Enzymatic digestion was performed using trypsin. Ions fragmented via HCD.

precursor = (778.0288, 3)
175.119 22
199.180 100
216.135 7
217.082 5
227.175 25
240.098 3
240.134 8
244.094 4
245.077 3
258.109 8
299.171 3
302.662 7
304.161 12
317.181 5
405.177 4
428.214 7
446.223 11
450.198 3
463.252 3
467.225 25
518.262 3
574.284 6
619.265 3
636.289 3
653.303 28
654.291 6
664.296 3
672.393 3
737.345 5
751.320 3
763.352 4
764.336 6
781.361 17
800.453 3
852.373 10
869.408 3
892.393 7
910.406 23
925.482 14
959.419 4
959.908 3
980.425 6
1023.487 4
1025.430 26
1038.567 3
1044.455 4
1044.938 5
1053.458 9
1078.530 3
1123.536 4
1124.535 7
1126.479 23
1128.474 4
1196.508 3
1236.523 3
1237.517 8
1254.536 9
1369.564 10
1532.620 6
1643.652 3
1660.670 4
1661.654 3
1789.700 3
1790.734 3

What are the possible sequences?
LITSKEQYDQTDEQWYER
Confidence: 99%
Also possible: none found

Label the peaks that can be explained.
175.12 (y_1) | 304.16 (y_2) | 467.23 (y_3) | 653.30 (y_4) | 781.36 (y_5) | 910.41 (y_6) | 1025.43 (y_7) | 1126.48 (y_8) | 1254.54 (y_9) | 1369.56 (y_10) | 1532.62 (y_11) | 959.42 (y_14^2) | 1053.46 (y_16^2) | 227.18 (b_2) | 672.39 (b_6) | 800.45 (b_7) | 1078.53 (b_9) | 450.20 (y_3-NH3) | 763.35 (y_5-H2O) | 764.34 (y_5-NH3) | 892.39 (y_6-H2O) | 1236.52 (y_9-H2O) | 1237.52 (y_9-NH3) | 619.27 (y_9-NH3^2) | 1643.65 (y_12-NH3) | 1044.46 (y_16-H2O^2) | 1044.94 (y_16-NH3^2) | 199.18 (a_2) | 216.14 (internal SK) | 217.08 (internal TD) | 240.10 (internal EQ-H2O) | 244.09 (internal DQ) | 245.08 (internal DE) | 258.11 (internal EQ) | 299.17 (internal TSK-H2O) | 317.18 (internal TSK) | 446.22 (internal TSKE)

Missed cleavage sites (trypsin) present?
The count is 1, after K5.

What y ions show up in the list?
y1, y2, y3, y4, y5, y6, y7, y8, y9, y10, y11, y14 and y16.

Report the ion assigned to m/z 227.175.
The ion b_2 gives the peak at m/z 227.175; it corresponds to the first 2 residues (LI), charge 1+.